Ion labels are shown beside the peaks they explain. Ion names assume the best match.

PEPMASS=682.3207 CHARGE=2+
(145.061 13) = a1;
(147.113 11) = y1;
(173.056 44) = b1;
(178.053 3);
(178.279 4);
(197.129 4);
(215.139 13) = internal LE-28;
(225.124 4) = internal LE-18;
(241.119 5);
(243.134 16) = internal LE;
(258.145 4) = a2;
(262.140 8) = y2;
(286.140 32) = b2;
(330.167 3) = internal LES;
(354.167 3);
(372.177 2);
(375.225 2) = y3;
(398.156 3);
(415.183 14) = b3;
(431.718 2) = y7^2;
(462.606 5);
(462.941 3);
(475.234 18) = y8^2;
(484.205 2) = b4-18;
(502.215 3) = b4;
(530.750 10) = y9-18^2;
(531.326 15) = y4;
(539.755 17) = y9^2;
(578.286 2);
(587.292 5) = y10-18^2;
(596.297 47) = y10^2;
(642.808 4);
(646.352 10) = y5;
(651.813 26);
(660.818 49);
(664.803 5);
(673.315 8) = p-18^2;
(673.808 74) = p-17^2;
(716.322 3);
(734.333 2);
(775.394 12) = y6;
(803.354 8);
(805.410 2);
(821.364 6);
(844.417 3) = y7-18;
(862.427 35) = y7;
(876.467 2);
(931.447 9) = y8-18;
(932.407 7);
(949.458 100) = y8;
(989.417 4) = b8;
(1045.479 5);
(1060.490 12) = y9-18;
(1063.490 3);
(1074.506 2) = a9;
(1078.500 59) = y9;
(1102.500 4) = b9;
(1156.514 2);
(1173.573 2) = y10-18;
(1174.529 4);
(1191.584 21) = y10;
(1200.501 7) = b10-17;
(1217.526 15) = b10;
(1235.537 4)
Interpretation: (+43.01)-ELESSEDRLDK [probable]
Modified residues: carbamylation on the N-terminus
Monoisotopic mass: 1362.6263 Da
Precursor mass error: +0.4 ppm
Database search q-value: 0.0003
Neutral mass: 1362.627 Da

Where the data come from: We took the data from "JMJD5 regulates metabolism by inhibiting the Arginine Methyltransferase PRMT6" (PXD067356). The study covers Homo sapiens and Mus musculus. PAC digest on HILIC beads (KingFisher) with trypsin; nanoLC on 25 cm Aurora C18 column, 70 min gradient; Orbitrap Fusion Lumos, DIA mode (45 windows). Sample details: genotype: JMJD5 wild type. Digestion protease: trypsin. The mass spectrometer used was Orbitrap Fusion Lumos, with HCD as the fragmentation method.